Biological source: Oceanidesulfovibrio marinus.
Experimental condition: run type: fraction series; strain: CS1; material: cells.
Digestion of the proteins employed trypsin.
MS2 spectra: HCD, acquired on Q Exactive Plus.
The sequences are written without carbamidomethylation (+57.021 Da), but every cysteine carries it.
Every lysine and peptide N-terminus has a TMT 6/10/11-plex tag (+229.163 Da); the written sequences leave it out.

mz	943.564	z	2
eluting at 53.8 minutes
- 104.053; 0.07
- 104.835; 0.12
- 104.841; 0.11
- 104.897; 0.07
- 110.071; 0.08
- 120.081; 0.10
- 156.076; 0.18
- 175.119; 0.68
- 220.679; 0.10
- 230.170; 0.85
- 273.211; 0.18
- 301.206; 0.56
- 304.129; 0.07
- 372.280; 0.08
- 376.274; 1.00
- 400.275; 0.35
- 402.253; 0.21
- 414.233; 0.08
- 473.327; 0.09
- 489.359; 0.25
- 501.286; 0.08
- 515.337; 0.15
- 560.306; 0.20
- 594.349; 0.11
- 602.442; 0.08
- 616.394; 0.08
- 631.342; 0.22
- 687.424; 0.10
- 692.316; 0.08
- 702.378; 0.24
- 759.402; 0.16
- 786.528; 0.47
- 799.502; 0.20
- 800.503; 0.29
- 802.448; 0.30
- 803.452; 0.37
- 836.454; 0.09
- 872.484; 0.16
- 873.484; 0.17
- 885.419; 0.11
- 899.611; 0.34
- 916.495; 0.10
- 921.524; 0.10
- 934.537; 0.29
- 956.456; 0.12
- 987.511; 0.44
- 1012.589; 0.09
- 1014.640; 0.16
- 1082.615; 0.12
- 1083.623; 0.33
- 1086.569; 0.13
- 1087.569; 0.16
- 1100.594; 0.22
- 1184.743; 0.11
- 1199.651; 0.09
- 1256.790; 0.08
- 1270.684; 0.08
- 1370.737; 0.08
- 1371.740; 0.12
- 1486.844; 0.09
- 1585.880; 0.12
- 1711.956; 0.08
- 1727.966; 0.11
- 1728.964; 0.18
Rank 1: AVCAAGIDLPSLIK
Posterior probability: 99%
Not ruled out: n/a
Modified residues: only the fixed ones
Theoretical neutral mass: 1885.1113 Da
Bonds covered: 12 of 13
Observed mass: 1885.113 Da
Residues the ladder does not order: P10-S11
Ion assignments: 230.170 (tag ion), 273.211 (a1), 301.206 (b1), 372.280 (a2), 376.274 (y1), 400.275 (b2), 489.359 (y2), 560.306 (b3), 602.442 (y3), 631.342 (b4), 702.378 (b5), 759.402 (b6), 786.528 (y5), 872.484 (b7), 899.611 (y6), 987.511 (b8), 1014.640 (y7), 1100.594 (b9), 1184.743 (y9), 1486.844 (y12)
Likely interfering peptide: ATLTADAPDIGLLLDR, 2+, precursor 942.54. Ions: 175.119 (y1), 402.253 (b2), 515.337 (b3), 687.424 (b5), 799.502 (y7), 802.448 (b6), 873.484 (b7), 1082.615 (y10)